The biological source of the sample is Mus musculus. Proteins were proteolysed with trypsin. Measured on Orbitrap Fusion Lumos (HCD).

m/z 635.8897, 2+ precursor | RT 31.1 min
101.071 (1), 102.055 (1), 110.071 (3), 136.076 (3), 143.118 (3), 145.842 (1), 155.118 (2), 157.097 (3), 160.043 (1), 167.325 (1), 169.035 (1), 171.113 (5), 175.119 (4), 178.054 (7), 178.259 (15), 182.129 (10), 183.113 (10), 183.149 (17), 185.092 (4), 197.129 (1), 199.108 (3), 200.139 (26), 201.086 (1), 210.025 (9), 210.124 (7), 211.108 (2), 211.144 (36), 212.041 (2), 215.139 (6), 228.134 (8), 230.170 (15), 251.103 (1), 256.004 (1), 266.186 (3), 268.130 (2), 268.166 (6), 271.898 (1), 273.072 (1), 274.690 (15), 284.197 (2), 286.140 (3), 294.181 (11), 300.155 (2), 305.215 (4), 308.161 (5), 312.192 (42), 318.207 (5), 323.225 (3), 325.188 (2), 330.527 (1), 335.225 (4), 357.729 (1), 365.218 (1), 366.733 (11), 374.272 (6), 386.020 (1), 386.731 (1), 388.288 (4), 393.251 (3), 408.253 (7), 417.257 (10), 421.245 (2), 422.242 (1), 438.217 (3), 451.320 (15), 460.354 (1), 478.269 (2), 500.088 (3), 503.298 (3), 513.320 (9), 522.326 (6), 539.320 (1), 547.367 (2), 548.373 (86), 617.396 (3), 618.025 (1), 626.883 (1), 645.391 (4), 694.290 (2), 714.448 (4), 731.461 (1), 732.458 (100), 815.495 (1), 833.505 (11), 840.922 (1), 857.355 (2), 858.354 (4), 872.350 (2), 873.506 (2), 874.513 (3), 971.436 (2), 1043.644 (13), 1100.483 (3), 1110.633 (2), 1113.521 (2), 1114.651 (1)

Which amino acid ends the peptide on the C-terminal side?
Residue: lysine (K).

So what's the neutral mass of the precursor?
M = (m/z − 1.00728) × 2 = 1269.765 Da.

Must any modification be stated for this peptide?
Yes; a TMTpro tag on K9.

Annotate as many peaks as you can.
451.320 y1+ | 548.373 y2+ | 732.458 y4+ | 366.733 y4++ | 833.505 y5+ | 417.257 y5++ | 1043.644 y7+ | 522.326 y7++ | 228.134 b2+ | 325.188 b3+ | 539.320 b5+ | 617.396 y3-H2O+ | 714.448 y4-H2O+ | 357.729 y4-H2O++ | 815.495 y5-H2O+ | 408.253 y5-H2O++ | 513.320 y7-H2O++ | 210.124 b2-H2O+ | 211.108 b2-NH3+ | 308.161 b3-NH3+ | 421.245 b4-NH3+ | 101.071 a1+ | 200.139 a2+ | 626.883 precursor-H2O++ | 157.097 int. PS-CO | 171.113 int. TP-CO | 183.149 int. PL-CO | 185.092 int. PS | 197.129 int. VP | 199.108 int. TP | 211.144 int. PL | 215.139 int. LT | 268.130 int. TPS-H2O | 286.140 int. TPS | 294.181 int. PLT-H2O | 312.192 int. PLT | 305.215 cleaved tag

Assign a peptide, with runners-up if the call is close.
QVPLTPSPK[TMTpro]
Est. probability: 99%

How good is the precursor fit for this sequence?
Calculated m/z: 635.8881; error: +2.5 ppm.

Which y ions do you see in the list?
y1, y2, y4, y5 and y7.

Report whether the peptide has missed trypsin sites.
None were missed.

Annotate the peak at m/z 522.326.
m/z 522.326 corresponds to y7++, i.e. the last 7 residues (PLTPSPK), charge 2+.